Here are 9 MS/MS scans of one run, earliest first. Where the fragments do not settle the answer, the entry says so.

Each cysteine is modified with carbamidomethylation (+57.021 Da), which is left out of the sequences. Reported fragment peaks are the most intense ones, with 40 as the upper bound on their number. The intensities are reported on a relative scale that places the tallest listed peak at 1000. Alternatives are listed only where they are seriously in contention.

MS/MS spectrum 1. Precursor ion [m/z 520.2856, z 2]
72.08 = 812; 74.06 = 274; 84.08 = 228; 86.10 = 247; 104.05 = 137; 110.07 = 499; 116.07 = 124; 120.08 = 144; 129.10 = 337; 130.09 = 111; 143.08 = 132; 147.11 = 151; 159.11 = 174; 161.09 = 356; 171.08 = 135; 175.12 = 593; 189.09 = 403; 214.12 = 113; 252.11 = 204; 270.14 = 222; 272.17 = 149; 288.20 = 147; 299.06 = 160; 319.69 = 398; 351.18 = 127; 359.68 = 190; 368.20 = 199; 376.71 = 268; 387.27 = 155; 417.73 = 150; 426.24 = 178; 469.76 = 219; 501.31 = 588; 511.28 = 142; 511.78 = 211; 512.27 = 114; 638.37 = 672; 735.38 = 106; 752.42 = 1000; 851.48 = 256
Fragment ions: y1 at 175.12, y2 at 288.20, y3 at 387.27, y4 at 501.31, y5 at 638.37, y5++ at 319.69, y6 at 752.42, y6++ at 376.71, y7 at 851.48, y7++ at 426.24, y8++ at 469.76, b2 at 189.09, y6-NH3 at 735.38, y6-NH3++ at 368.20, y7-NH3++ at 417.73, b2-H2O at 171.08, b3-H2O at 270.14, a1 at 74.06, a2 at 161.09, p-H2O++ at 511.28, internal VN at 214.12, internal NH at 252.11, internal VNH at 351.18, Imm-V at 72.08, Imm-L/I at 86.10, Imm-H at 110.07
Peptide candidates:
1) TSVNHNVIR	75%
2) something else	25%

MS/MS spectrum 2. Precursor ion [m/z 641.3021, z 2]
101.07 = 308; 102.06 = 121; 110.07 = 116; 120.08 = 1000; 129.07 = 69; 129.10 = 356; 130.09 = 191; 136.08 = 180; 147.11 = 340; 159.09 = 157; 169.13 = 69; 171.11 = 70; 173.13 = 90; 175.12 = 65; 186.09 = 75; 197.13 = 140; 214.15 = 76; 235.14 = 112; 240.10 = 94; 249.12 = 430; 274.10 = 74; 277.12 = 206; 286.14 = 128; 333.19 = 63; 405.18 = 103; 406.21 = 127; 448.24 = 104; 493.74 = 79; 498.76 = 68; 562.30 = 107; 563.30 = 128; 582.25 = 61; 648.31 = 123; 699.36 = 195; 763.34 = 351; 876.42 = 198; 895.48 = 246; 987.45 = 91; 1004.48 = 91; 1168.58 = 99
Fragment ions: y1 at 147.11, y3 at 406.21, y5 at 648.31, y6 at 763.34, y7 at 876.42, y8 at 1004.48, b2 at 277.12, b3 at 405.18, y1-H2O at 129.10, y1-NH3 at 130.09, y8-NH3 at 987.45, y8-H2O++ at 493.74, a2 at 249.12, Imm-Q at 101.07, Imm-E at 102.06, Imm-F at 120.08
Peptide candidates:
1) FEQIDNQCVK selected as M+1	99%
From protein: Uncharacterized protein (MEDL_28858, A0A8S3S6W9) | Location: 241-250 | Species: Mytilus edulis

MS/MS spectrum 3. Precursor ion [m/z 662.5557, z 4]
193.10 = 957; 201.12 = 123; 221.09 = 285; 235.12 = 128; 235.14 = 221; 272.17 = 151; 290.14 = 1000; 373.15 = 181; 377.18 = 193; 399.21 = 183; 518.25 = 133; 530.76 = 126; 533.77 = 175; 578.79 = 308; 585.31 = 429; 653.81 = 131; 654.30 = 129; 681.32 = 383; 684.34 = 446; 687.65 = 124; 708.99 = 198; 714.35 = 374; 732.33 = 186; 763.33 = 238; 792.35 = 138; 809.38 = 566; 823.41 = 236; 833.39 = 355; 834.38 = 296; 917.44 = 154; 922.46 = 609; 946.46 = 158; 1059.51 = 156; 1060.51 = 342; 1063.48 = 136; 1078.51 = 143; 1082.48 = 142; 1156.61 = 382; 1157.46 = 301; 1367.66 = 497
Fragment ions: y2 at 290.14, y4 at 518.25, y5 at 681.32, y6 at 809.38, y7 at 922.46, y8 at 1059.51, y9++ at 578.79, y11 at 1367.66, y11++ at 684.34, y15++ at 917.44, y18+++ at 708.99, b2 at 221.09, y6-NH3 at 792.35, a2 at 193.10, internal SL at 201.12, internal HP at 235.12, y8 13C at 1060.51
Peptide candidates:
1) GYTSLGSM[+15.9949]NNTHPNPHLQYIDDR selected as M+1	95%

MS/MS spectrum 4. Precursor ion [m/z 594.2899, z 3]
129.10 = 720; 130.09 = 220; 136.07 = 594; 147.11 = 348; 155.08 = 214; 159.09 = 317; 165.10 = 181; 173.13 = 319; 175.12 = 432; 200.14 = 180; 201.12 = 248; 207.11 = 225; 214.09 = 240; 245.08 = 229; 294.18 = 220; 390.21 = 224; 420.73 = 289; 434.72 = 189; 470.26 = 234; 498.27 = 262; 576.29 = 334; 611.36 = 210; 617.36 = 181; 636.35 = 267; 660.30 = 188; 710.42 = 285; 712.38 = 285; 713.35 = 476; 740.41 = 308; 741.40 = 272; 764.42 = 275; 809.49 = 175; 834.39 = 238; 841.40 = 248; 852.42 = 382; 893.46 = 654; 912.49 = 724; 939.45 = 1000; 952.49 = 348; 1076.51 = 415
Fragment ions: y1 at 175.12, y5 at 636.35, y7 at 852.42, y8 at 939.45, y9 at 1076.51, y11++ at 660.30, b2 at 201.12, a2 at 173.13
Peptide candidates:
1) LSFLDQHSSEFNVTR selected as M+1	85%
2) something else	15%

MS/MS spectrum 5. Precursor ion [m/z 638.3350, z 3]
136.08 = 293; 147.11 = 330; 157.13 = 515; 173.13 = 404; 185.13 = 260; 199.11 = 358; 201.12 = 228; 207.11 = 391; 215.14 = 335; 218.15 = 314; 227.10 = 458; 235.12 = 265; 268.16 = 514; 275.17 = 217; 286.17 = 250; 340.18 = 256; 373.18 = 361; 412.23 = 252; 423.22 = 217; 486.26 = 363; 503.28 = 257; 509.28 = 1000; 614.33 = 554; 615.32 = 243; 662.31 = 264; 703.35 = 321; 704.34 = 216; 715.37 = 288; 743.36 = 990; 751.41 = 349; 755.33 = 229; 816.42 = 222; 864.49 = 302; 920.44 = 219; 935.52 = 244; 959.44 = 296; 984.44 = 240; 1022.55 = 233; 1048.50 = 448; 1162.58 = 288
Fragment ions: y1 at 147.11, y2 at 275.17, y3 at 412.23, y4 at 509.28, y6 at 751.41, y7 at 864.49, y8 at 935.52, y9 at 1022.55, b3 at 373.18, b4 at 486.26, b5 at 614.33, b6 at 743.36, b9 at 1048.50, b8-H2O at 959.44, a6 at 715.37, internal AL-CO at 157.13, internal AL at 185.13, internal EP-CO at 199.11, internal EP at 227.10, internal PH at 235.12, internal LEP at 340.18
Peptide candidates:
1) RTDLQEFSALLEPHQK selected as M+1	99%
From protein: COP9 signalosome complex subunit 4 (MEDL_24758, A0A8S3RWI4) | Location: 788-803 | Species: Mytilus edulis

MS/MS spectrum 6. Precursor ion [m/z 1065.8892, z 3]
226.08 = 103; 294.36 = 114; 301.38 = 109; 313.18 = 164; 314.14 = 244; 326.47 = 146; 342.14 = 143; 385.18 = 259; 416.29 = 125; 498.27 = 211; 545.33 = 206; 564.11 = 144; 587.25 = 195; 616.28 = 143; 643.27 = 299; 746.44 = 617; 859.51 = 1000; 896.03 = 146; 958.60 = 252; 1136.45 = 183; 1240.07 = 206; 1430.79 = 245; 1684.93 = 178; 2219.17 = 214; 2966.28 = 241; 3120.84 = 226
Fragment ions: y4 at 416.29, y8 at 746.44, y9 at 859.51, y10 at 958.60, y17 at 1684.93, b3 at 314.14, b4 at 385.18, b5 at 498.27, internal QAI at 313.18
Peptide candidates:
1) ANQAIQLACQNLANPASSQQQVLSAATVVAK selected as M+1	55%
2) ANQAIQLACQN[+0.9840]LANPASSQQQVLSAATVVAK	10%
3) ANQAIQLACQNLAN[+0.9840]PASSQQQVLSAATVVAK	10%
4) something else	25%
The extra dalton could be deamidation or an isotope peak.

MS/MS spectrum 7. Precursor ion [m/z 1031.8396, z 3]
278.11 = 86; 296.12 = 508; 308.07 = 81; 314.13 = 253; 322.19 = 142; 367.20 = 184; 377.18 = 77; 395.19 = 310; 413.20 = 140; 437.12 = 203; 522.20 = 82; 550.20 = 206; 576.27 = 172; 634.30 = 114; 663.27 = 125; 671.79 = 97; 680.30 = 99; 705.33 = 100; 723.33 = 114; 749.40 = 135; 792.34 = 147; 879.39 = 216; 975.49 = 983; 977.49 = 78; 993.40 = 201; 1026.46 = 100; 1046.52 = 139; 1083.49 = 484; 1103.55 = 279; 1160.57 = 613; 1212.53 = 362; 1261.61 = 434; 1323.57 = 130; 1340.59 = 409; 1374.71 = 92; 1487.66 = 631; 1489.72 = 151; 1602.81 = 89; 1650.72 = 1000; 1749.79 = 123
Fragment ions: y2 at 322.19, y6 at 749.40, y8 at 975.49, y9 at 1046.52, y10 at 1103.55, y11 at 1160.57, y12 at 1261.61, y13 at 1374.71, y14 at 1489.72, y15 at 1602.81, b2 at 308.07, b3 at 437.12, b4 at 550.20, b5 at 663.27, b8 at 993.40, a4 at 522.20
Peptide candidates:
1) CM[+15.9949]EILENSPSVTILDLTGGAPELNAEFR selected as M+1	99%
From protein: Fe-S oxidoreductase (MEDL_30065, A0A8S3SE58) | Location: 104-131 | Species: Mytilus edulis

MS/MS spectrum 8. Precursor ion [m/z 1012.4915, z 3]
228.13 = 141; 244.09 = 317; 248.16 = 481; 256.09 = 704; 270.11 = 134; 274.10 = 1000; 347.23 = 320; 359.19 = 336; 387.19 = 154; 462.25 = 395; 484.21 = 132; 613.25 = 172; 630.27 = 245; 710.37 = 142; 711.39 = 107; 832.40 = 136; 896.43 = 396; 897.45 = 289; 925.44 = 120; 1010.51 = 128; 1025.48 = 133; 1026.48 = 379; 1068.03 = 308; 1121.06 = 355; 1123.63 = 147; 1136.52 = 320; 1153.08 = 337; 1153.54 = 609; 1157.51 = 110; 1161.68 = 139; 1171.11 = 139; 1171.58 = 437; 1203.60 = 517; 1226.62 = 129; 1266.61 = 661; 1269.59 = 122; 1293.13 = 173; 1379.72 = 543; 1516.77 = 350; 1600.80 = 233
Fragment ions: y2 at 248.16, y3 at 347.23, y4 at 462.25, y6 at 710.37, y8 at 896.43, y9 at 1025.48, y10 at 1153.54, y11 at 1266.61, y12 at 1379.72, y13 at 1516.77, y14++ at 832.40, b3 at 274.10, b4 at 387.19, b6 at 630.27, y10-NH3 at 1136.52, b3-H2O at 256.09, b5-NH3 at 484.21, b6-NH3 at 613.25, a4 at 359.19, internal LN at 228.13, internal NE at 244.09, y9 13C at 1026.48
Peptide candidates:
1) ASDLNETGIDLELM[+15.9949]HLIQEGETFDVTK selected as M+1	99%

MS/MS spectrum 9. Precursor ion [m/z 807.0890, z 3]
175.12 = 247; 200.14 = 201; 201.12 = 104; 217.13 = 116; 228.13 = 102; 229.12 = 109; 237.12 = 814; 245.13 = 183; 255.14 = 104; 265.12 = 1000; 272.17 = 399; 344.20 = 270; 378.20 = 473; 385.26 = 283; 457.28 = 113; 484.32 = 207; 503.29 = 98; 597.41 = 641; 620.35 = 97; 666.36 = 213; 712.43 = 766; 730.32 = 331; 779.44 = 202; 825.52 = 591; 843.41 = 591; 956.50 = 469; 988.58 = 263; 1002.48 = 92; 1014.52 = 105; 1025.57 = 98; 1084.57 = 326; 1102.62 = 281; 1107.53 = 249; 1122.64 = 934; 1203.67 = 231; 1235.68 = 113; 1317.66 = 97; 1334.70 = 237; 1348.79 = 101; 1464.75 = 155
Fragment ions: y1 at 175.12, y2 at 272.17, y3 at 385.26, y4 at 484.32, y5 at 597.41, y6 at 712.43, y7 at 825.52, y8 at 988.58, y9 at 1102.62, y10 at 1203.67, y11 at 1334.70, b6 at 730.32, b7 at 843.41, b8 at 956.50, b9 at 1084.57, y2-NH3 at 255.14, y11-NH3 at 1317.66, internal DI-CO at 201.12, internal DI at 229.12
Peptide candidates:
1) KEDIEDLLQMTNYIDLVIPR selected as M+1	98%

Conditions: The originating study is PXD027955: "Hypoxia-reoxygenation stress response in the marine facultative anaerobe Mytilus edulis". The specimen is from Mytilus edulis. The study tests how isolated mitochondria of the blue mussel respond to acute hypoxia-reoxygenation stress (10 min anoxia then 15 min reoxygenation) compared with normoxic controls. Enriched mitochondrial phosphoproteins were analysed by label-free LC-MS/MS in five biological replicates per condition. Proteolytic enzyme: trypsin. Measurements were performed with Q Exactive as the instrument.